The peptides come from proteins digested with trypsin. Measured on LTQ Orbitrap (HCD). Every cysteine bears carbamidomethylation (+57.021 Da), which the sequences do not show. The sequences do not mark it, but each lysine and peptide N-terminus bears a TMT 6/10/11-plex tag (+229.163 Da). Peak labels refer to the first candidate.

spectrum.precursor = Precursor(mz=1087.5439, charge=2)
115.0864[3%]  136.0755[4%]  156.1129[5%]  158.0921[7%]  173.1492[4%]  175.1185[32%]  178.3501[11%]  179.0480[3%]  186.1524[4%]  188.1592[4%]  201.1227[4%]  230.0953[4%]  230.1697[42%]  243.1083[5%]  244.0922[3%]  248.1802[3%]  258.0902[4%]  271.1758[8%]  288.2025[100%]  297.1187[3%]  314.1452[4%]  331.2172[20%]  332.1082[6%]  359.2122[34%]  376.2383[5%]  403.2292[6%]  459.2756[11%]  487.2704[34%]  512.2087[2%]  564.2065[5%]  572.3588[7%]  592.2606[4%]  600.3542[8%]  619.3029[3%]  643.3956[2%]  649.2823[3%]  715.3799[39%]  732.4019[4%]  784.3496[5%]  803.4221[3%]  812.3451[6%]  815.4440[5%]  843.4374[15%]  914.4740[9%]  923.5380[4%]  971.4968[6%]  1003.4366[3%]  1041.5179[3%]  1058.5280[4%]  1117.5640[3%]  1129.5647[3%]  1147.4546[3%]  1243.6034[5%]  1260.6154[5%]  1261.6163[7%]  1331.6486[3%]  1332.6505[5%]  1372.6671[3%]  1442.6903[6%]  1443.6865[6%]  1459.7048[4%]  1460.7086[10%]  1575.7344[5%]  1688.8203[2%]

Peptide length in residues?
The peptide has 18 residues.

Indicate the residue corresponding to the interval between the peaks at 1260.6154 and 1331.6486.
Observed difference: 71.0332. Matching residue: alanine (A). Residue mass: 71.0371.

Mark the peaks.
175.12 (y1 +R); 288.20 (y2 +I); 403.23 (y3 +D); 619.30 (y5 +SE); 803.42 (y7 +AL); 1260.62 (y12); 1331.65 (y13 +A); 1459.70 (y14 +Q); 359.21 (b1 +E); 487.27 (b2 +Q); 600.35 (b3 +L); 715.38 (b4 +D); 843.44 (b5 +Q); 914.47 (b6 +A); 971.50 (b7 +G); 1058.53 (b8 +S); 1129.56 (b9 +A); 1243.60 (b10 +N); 1442.69 (b12 +QA); 158.09 (y1-17); 271.18 (y2-17); 331.22 (a1); 459.28 (a2); 572.36 (a3); 815.44 (a5); 201.12 (int(LS)); 243.11 (int(NQ)); 244.09 (int(DQ)); 314.15 (int(ANQ)); 332.11 (int(SED)); 230.17 (whole tag); 1261.62 (y12 13C); 1332.65 (y13 13C); 1443.69 (b12 13C)

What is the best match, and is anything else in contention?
{"EQLDQAGSANQALSEDIR": "99%"}

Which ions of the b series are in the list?
b1, b2, b3, b4, b5, b6, b7, b8, b9, b10 and b12.

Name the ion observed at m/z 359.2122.
m/z 359.2122 is identified as b1, representing the first residue (E), charge 1+.

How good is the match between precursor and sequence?
The m/z should be 1087.5480 in theory, so the error is -3.7 ppm.